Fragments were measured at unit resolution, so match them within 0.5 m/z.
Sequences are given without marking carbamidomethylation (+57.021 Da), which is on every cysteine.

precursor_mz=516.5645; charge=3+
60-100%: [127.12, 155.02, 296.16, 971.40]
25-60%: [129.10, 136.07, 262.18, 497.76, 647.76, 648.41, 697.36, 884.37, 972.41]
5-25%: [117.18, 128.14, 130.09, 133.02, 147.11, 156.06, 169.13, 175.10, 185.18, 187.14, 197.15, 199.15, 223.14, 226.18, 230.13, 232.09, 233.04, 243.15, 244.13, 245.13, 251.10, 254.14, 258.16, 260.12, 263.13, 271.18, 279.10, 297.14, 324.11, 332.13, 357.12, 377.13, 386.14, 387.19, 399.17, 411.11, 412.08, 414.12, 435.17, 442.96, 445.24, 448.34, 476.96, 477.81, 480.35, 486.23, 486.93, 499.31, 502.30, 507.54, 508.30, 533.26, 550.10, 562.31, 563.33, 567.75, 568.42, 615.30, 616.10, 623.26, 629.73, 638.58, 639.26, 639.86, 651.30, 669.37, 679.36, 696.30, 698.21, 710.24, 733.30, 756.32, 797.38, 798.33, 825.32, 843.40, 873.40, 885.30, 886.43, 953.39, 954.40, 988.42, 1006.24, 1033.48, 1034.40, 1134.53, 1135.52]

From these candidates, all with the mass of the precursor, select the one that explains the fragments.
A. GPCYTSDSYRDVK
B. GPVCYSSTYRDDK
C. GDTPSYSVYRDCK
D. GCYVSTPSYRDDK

The answer is GPVCYSSTYRDDK, option B. Matched ions (b and y): 5 for A, 18 for B, 2 for C and 6 for D.

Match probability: 99%
Peak identities: 127.12 a2; 129.10 y1-H2O; 136.07 Imm-Y; 147.11 y1; 155.02 b2; 226.18 a3; 254.14 b3; 262.18 y2; 377.13 y3; 386.14 a4; 399.17 y6++; 414.12 b4; 442.96 y7++; 486.23 y8++; 497.76 y12+++; 499.31 b9-H2O++; 508.30 b9++; 533.26 y4; 567.75 y9++; 647.76 y10++; 696.30 y5; 697.36 y11++; 733.30 b7-H2O; 797.38 y6; 798.33 y6 isotope; 884.37 y7; 885.30 y7 isotope; 953.39 y8-H2O; 971.40 y8; 972.41 y8 isotope; 1134.53 y9; 1135.52 y9 isotope